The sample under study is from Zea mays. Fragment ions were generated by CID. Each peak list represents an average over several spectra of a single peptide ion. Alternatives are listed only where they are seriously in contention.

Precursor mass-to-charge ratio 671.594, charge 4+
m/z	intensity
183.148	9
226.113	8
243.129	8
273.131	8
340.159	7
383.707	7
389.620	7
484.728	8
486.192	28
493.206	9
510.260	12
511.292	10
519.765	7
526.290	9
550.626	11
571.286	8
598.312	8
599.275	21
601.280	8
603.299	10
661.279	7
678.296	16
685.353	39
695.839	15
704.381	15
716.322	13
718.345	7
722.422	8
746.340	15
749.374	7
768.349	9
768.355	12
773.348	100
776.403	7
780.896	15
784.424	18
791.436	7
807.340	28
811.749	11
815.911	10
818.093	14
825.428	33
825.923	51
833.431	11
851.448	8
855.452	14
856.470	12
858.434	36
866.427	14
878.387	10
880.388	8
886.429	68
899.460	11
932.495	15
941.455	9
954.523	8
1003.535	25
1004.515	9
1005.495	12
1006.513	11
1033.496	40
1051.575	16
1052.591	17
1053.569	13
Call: RAEPFDGIFPQ(+0.98)MELPVAVSSQVHK 0.99
Matched intensity: 51%
Annotated peaks:
m/z 243.13: internal EL
m/z 340.16: b3-NH3
m/z 383.71: y7-H2O++
m/z 511.29: y4
m/z 526.29: y10++
m/z 598.31: y5
m/z 685.35: y6
m/z 716.32: b6
m/z 773.35: b7
m/z 776.40: y21+++
m/z 784.42: y7
m/z 825.92: y15++
m/z 855.45: y8
m/z 858.43: a8
m/z 886.43: b8
m/z 899.46: y16++
m/z 941.46: b17-H2O++
m/z 954.52: y9
m/z 1005.50: a9
m/z 1006.51: a9 isotope
m/z 1033.50: b9
m/z 1051.58: y10
m/z 1052.59: y10 isotope